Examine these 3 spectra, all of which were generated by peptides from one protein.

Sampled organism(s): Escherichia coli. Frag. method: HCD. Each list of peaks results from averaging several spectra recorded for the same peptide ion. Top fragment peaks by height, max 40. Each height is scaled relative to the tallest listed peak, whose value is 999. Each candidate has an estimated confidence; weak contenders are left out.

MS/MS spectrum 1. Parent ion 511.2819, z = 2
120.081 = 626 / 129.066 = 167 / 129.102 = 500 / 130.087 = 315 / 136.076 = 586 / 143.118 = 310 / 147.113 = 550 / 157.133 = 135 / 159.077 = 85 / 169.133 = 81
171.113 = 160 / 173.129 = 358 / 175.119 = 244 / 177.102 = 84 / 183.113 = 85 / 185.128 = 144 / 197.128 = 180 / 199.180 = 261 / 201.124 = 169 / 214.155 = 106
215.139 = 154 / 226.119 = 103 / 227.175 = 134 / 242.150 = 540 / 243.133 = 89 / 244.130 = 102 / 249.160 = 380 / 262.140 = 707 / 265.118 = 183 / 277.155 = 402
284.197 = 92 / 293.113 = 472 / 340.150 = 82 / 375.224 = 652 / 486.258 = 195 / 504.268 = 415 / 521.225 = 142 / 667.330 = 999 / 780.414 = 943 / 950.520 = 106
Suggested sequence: AGILYELDK
Assignment confidence: 99%
Annotation:
120.081 = 626 unknown / 129.066 = 167 b2 / 129.102 = 500 y1-H2O / 130.087 = 315 y1-NH3 / 136.076 = 586 immonium Y / 143.118 = 310 internal GI-CO / 147.113 = 550 y1 / 157.133 = 135 unknown / 159.077 = 85 unknown / 169.133 = 81 unknown
171.113 = 160 internal GI / 173.129 = 358 unknown / 175.119 = 244 unknown / 177.102 = 84 unknown / 183.113 = 85 unknown / 185.128 = 144 unknown / 197.128 = 180 unknown / 199.180 = 261 internal IL-CO / 201.124 = 169 unknown / 214.155 = 106 a3
215.139 = 154 internal EL-CO / 226.119 = 103 unknown / 227.175 = 134 internal IL / 242.150 = 540 b3 / 243.133 = 89 internal EL / 244.130 = 102 y2-H2O / 249.160 = 380 internal LY-CO / 262.140 = 707 y2 / 265.118 = 183 internal YE-CO / 277.155 = 402 internal LY
284.197 = 92 internal GIL / 293.113 = 472 internal YE / 340.150 = 82 unknown / 375.224 = 652 y3 / 486.258 = 195 y4-H2O / 504.268 = 415 y4 / 521.225 = 142 internal YELD / 667.330 = 999 y5 / 780.414 = 943 y6 / 950.520 = 106 y8

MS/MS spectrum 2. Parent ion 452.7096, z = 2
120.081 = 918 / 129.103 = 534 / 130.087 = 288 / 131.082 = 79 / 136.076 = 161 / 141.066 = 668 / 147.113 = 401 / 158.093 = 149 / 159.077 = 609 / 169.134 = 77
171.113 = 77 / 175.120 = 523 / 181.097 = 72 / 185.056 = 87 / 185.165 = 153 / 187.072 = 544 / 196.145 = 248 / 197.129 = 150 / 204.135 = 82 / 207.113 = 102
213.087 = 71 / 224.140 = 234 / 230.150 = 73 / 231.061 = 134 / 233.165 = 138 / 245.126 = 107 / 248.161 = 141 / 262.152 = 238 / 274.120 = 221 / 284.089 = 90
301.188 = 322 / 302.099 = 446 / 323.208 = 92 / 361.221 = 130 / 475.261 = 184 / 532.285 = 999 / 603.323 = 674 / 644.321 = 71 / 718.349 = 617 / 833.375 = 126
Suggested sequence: ADDAGNVSR
Assignment confidence: 99%
Annotation:
120.081 = 918 unknown / 129.103 = 534 unknown / 130.087 = 288 unknown / 131.082 = 79 unknown / 136.076 = 161 unknown / 141.066 = 668 unknown / 147.113 = 401 unknown / 158.093 = 149 y1-NH3 / 159.077 = 609 a2 / 169.134 = 77 unknown
171.113 = 77 unknown / 175.120 = 523 y1 / 181.097 = 72 unknown / 185.056 = 87 unknown / 185.165 = 153 unknown / 187.072 = 544 b2 / 196.145 = 248 unknown / 197.129 = 150 unknown / 204.135 = 82 unknown / 207.113 = 102 unknown
213.087 = 71 unknown / 224.140 = 234 unknown / 230.150 = 73 unknown / 231.061 = 134 internal DD / 233.165 = 138 unknown / 245.126 = 107 y2-NH3 / 248.161 = 141 unknown / 262.152 = 238 y2 / 274.120 = 221 unknown / 284.089 = 90 b3-H2O
301.188 = 322 unknown / 302.099 = 446 b3 / 323.208 = 92 unknown / 361.221 = 130 y3 / 475.261 = 184 y4 / 532.285 = 999 y5 / 603.323 = 674 y6 / 644.321 = 71 unknown / 718.349 = 617 y7 / 833.375 = 126 y8

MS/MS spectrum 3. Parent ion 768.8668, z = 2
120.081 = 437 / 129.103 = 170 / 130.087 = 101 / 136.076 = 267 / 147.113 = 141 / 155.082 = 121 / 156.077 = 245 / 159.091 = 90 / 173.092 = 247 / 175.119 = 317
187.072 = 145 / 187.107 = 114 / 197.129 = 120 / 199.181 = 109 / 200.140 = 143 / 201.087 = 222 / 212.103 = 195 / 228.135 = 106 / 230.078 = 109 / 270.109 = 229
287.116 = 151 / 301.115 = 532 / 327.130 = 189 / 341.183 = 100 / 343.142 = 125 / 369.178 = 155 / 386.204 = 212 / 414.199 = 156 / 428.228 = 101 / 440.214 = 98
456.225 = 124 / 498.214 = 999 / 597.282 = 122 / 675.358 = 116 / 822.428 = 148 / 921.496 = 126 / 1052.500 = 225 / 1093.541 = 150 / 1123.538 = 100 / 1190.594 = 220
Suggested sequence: ADNIAPTAWVPNMH
Assignment confidence: 99%
Annotation:
120.081 = 437 unknown / 129.103 = 170 unknown / 130.087 = 101 unknown / 136.076 = 267 unknown / 147.113 = 141 unknown / 155.082 = 121 unknown / 156.077 = 245 y1 / 159.091 = 90 immonium W / 173.092 = 247 unknown / 175.119 = 317 unknown
187.072 = 145 b2 / 187.107 = 114 unknown / 197.129 = 120 unknown / 199.181 = 109 unknown / 200.140 = 143 unknown / 201.087 = 222 unknown / 212.103 = 195 unknown / 228.135 = 106 unknown / 230.078 = 109 unknown / 270.109 = 229 unknown
287.116 = 151 y2 / 301.115 = 532 b3 / 327.130 = 189 unknown / 341.183 = 100 internal APTA / 343.142 = 125 internal PNM / 369.178 = 155 unknown / 386.204 = 212 a4 / 414.199 = 156 b4 / 428.228 = 101 unknown / 440.214 = 98 unknown
456.225 = 124 internal PTAW / 498.214 = 999 y4 / 597.282 = 122 y5 / 675.358 = 116 unknown / 822.428 = 148 unknown / 921.496 = 126 unknown / 1052.500 = 225 y9 / 1093.541 = 150 unknown / 1123.538 = 100 y10 / 1190.594 = 220 unknown

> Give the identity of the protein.
Long-chain fatty acid transport protein (fadL, P10384).

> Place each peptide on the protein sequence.
ADDAGNVSR (49-57), ADNIAPTAWVPNMH (95-108), AGILYELDK (236-244).

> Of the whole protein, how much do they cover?
Residues covered: 32; residues in the protein: 446; coverage: 7%.